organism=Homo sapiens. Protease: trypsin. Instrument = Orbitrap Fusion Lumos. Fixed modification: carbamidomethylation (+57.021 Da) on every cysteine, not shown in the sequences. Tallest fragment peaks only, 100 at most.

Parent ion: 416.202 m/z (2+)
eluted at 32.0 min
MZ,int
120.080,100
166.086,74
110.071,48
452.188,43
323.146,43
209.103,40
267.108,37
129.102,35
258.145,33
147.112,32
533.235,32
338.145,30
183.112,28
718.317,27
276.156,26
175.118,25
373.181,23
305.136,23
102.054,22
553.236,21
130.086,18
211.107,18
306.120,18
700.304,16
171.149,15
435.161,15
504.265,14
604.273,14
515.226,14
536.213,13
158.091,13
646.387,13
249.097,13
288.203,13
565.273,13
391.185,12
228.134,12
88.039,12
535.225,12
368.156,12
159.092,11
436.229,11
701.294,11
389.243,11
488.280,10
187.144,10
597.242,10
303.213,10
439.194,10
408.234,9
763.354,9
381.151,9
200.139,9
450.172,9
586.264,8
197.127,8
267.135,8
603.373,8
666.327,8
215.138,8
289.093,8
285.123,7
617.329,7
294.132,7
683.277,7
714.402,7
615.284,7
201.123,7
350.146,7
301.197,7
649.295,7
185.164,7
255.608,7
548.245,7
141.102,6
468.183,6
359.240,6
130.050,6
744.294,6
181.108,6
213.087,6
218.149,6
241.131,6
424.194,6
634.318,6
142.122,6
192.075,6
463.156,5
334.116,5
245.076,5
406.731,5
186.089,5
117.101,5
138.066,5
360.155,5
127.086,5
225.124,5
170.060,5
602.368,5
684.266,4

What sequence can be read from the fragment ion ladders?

Precursor at m/z 416.202 and 2+, hence neutral mass 830.389 Da.

y ladder from the C-terminus, baseline water + proton = 19.018:
y1 166.086: +147.068 = F
y2 267.135: +101.049 = T
y4 533.235: +266.100 = a mass that would fit E + H
y5 604.273: +71.038 = A
y6 718.317: +114.044 = N
The gap from the last y ion to the whole peptide (MH+) is 113.08, which corresponds to L/I

b ions in order from the N-terminus, measured from a proton (1.007):
b2 228.134: +227.127 = a mass that would fit A + R, or L/I + N, or Q + V
b4 436.229: +208.095 = a mass that would fit A + H
b5 565.273: +129.044 = E
b6 666.327: +101.054 = T
MH+ - H2O - last b ion: 147.06 = F

b 436.229 plus y 533.235 differs from the neutral mass plus two protons by 137.06 = H

The sequence assigned to this spectrum is LNAHETF, and its computed mass is 830.392 Da. The steps do not tell L from I, so the letters chosen there are not shown by the ladders.

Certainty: 0.99
Matched peaks: 102.054 [immonium E], 110.071 [immonium H], 120.080 [immonium F], 166.086 [y1], 200.139 [a2], 211.107 [b2-17], 228.134 [b2], 267.135 [y2], 323.146 [int NAH], 338.145 [int AHE], 350.146 [int HET-18], 368.156 [int HET], 408.234 [a4], 436.229 [b4], 439.194 [int AHET], 452.188 [int NAHE], 515.226 [y4-18], 533.235 [y4], 548.245 [b5-17], 565.273 [b5], 586.264 [y5-18], 604.273 [y5], 649.295 [b6-17], 666.327 [b6], 700.304 [y6-18], 701.294 [y6-17], 718.317 [y6]